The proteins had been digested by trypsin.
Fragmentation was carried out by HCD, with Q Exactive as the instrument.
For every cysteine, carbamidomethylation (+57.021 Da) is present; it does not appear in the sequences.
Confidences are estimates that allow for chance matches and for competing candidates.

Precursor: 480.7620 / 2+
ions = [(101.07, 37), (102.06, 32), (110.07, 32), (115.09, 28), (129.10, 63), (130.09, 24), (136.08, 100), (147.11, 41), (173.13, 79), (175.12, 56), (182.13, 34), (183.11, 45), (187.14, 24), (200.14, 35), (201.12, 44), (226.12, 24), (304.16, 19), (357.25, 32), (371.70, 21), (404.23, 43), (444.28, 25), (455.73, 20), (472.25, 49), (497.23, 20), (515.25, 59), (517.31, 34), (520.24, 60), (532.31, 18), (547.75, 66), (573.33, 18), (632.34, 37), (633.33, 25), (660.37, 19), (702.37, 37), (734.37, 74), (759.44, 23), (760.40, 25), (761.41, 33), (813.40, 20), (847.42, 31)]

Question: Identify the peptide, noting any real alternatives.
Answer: LSQDIGTAR
P(correct): 99%

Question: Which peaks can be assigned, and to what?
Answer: 175.12 -> y1, 404.23 -> y4, 517.31 -> y5, 632.34 -> y6, 760.40 -> y7, 847.42 -> y8, 201.12 -> b2, 371.70 -> y7-H2O^2, 183.11 -> b2-H2O, 173.13 -> a2, 472.25 -> parent-NH3^2, 101.07 -> Q immonium
Probable second peptide in the scan: KAEGEPQEESPLK, charge 3, m/z 481.25; its peaks: 147.11 -> y1, 200.14 -> b2, 357.25 -> y3, 444.28 -> y4, 515.25 -> b5, 573.33 -> y5, 702.37 -> y6